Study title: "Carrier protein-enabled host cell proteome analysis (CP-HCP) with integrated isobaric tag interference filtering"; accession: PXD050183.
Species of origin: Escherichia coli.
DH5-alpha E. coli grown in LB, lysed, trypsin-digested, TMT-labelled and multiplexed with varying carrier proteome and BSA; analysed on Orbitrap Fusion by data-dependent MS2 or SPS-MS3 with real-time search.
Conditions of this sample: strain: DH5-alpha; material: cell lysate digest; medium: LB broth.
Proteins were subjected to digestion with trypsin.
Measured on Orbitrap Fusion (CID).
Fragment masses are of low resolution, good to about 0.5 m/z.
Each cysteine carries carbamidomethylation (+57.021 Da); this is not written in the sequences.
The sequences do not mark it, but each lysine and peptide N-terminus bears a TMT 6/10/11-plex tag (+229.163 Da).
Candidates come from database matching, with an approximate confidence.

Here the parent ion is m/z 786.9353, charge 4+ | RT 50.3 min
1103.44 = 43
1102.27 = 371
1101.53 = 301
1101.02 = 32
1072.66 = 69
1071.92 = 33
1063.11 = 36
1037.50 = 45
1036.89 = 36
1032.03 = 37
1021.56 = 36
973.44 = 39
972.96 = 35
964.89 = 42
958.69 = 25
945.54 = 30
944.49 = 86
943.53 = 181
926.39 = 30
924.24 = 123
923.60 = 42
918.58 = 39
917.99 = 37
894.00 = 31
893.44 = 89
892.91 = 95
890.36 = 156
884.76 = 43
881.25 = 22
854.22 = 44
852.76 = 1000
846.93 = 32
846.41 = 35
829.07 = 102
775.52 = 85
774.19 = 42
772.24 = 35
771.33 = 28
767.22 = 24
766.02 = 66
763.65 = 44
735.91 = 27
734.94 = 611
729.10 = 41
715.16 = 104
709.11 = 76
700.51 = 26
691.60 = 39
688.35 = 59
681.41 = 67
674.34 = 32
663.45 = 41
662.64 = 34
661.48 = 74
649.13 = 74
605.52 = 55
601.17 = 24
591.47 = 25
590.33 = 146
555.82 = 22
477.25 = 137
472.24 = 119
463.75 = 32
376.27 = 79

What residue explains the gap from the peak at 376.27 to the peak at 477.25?
The observed gap, 100.98, agrees with the residue mass of threonine (T), 101.05.

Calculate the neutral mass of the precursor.
3143.712 Da, which is the difference m/z − 1.00728 multiplied by 4.

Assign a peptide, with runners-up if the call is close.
{"DKPVIVVDGSGMQCQEPANALTK": "very strong, 99%"}

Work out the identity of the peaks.
  376.27 y1
  472.24 y7^2
  477.25 y2
  590.33 y3
  591.47 y3 isotope
  661.48 y4
  662.64 y4 isotope
  734.94 b10^2
  775.52 y5
  829.07 b12^2
  892.91 b13^2
  943.53 y7
  944.49 y7 isotope
  1072.66 y8
  1101.53 b16^2

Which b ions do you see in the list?
b10, b12, b13 and b16.